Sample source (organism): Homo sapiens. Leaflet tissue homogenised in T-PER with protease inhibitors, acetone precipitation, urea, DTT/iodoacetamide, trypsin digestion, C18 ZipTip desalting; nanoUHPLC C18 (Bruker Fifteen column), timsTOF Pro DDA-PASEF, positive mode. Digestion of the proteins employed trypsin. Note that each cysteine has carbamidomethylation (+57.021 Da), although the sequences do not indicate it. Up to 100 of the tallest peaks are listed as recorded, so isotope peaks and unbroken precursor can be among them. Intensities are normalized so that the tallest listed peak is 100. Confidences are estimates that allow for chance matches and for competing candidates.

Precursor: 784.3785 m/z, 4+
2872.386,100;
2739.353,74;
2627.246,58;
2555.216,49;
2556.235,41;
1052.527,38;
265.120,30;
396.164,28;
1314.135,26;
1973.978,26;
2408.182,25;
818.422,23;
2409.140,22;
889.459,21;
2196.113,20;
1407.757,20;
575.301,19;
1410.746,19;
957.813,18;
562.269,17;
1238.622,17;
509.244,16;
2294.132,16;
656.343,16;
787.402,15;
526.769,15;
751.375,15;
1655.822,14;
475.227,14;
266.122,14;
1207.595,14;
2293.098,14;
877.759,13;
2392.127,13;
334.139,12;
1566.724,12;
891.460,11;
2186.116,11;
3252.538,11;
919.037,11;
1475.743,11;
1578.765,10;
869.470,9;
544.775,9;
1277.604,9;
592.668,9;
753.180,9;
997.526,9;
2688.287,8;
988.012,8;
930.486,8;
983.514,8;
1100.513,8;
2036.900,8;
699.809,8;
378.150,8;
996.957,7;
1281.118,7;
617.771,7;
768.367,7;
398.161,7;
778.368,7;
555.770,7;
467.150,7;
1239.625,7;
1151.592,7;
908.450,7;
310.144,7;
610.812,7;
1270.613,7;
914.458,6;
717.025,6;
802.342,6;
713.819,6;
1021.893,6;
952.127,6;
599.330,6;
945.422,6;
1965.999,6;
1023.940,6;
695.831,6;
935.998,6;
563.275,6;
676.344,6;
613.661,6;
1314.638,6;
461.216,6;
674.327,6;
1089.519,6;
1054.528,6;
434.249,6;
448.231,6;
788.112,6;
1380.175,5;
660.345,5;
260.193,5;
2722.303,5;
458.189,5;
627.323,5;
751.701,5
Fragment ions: none
Possible sequences: no reliable match